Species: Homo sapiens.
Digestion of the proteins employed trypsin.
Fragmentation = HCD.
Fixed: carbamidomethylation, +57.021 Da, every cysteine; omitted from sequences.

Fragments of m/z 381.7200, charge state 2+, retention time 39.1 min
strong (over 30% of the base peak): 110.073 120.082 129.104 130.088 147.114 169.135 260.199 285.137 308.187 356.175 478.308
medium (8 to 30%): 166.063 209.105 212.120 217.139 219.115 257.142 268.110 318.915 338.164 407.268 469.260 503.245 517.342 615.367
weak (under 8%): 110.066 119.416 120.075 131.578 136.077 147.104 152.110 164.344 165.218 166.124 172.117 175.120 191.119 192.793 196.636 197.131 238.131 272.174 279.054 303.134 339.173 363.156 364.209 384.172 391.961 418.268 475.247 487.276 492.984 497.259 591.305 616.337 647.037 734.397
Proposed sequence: FHAFLK [secure, 98%]
Mods: none
Molecular formula: C39H55N9O7
Error: +3.9 ppm
Measured neutral mass: 761.425 Da
Order not fixed by the main ion series: none
Fragment ions: 110.073 = H immonium, 120.082 = F immonium, 129.104 = y1-H2O, 130.088 = y1-NH3, 147.114 = y1, 191.119 = int(AF-CO), 209.105 = int(HA), 219.115 = int(AF), 257.142 = a2, 260.199 = y2, 285.137 = b2, 308.187 = y5^2+, 338.164 = b3-H2O, 356.175 = b3, 407.268 = y3, 469.260 = int(HAFL), 475.247 = a4, 478.308 = y4, 503.245 = b4, 615.367 = y5